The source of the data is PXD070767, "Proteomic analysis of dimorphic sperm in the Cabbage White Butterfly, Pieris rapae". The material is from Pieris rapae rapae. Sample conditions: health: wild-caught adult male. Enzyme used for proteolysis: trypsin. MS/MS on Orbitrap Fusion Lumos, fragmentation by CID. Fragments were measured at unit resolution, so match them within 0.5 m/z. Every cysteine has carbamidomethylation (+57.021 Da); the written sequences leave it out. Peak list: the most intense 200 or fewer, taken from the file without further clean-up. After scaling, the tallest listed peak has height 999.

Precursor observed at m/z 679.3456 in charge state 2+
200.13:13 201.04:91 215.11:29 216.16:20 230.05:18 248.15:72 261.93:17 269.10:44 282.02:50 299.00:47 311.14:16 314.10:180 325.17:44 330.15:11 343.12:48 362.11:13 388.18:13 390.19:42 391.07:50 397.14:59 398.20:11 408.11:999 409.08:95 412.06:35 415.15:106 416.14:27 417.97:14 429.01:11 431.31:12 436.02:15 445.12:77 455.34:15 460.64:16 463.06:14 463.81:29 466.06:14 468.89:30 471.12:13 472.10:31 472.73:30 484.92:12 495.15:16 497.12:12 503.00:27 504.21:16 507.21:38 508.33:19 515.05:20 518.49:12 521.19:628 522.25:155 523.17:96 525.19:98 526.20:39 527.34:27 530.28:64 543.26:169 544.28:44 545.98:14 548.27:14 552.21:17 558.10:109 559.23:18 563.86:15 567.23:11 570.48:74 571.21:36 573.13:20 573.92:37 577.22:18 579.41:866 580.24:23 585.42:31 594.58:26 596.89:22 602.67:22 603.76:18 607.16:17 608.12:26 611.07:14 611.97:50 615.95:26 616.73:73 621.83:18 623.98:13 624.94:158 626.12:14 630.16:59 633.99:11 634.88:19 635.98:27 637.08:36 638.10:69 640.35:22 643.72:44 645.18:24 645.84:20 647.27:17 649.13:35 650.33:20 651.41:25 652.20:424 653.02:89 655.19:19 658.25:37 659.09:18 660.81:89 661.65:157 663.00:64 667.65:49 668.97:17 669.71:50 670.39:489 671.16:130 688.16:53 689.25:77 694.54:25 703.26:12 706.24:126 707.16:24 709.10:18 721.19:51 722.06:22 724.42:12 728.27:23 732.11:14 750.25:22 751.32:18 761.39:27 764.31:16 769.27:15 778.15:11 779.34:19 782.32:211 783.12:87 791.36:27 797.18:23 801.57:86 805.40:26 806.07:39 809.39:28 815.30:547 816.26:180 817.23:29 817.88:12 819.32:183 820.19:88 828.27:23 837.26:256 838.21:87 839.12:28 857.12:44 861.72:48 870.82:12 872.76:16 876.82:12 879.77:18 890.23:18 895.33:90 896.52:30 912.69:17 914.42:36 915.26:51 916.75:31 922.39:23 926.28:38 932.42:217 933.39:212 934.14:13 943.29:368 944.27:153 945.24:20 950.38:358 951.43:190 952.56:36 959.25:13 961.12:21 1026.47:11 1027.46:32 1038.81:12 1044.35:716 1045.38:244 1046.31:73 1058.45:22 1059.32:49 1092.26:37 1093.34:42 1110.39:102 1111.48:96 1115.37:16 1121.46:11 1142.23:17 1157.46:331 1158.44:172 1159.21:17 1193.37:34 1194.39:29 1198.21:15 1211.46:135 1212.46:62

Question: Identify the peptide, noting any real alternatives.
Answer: SIITQYMICTK
Match probability: 99%

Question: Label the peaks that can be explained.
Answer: 408.11 y(3), 579.41 y(9)(2+), 1044.35 y(8), 521.19 y(4), 815.30 y(6), 670.39 precursor-H2O(2+), 652.20 y(5), 943.29 y(7), 950.38 b(8), 1157.46 y(9), 837.26 b(7), 1045.38 y(8) M+1, 932.42 b(8)-H2O, 951.43 b(8) M+1, 819.32 b(7)-H2O, 816.26 y(6) M+1, 314.10 b(3), 1158.44 y(9) M+1, 543.26 b(5), 522.25 y(4) M+1, 944.27 y(7) M+1, 1211.46 b(10), 706.24 b(6), 415.15 b(4), 1110.39 b(9), 525.19 b(5)-H2O, 409.08 y(3) M+1, 201.04 b(2), 653.02 y(5) M+1, 820.19 b(7)-H2O M+1, 838.21 b(7) M+1, 689.25 b(6)-NH3, 248.15 y(2), 1212.46 b(10) M+1, 397.14 b(4)-H2O, 391.07 y(3)-NH3, 544.28 b(5) M+1, 926.28 y(7)-NH3, 416.14 b(4) M+1, 707.16 b(6) M+1, 398.20 b(4)-H2O M+1

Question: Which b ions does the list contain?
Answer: b2, b3, b4, b5, b6, b7, b8, b9 and b10.